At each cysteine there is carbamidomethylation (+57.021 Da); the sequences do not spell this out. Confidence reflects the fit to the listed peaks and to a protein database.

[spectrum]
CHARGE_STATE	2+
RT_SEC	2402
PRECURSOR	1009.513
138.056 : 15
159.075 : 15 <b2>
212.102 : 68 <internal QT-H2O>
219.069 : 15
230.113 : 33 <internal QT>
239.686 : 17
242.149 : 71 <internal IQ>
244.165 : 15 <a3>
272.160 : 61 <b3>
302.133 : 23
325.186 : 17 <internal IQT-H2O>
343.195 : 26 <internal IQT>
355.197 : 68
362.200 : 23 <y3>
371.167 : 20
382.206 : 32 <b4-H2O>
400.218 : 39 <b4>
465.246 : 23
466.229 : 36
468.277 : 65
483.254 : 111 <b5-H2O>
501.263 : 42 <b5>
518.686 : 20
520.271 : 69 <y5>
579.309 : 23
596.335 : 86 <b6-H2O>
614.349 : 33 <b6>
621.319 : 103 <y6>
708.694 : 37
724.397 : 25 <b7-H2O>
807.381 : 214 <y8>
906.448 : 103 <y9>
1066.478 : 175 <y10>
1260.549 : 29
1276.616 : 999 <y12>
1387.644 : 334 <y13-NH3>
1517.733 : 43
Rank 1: TGIQTLQPICVGETGTSQK - 99%
Theoretical neutral mass: 2017.0150 Da
Share of listed intensity explained: 86%
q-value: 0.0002
Residues the ladder does not order: T1-G2, P8-I9, G12-E13, G15-T16, S17-K19

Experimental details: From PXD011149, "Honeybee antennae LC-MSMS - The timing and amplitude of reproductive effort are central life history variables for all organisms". The analysed material came from Apis mellifera. Protein digestion was performed with trypsin. Mass spectrometer used: Q Exactive.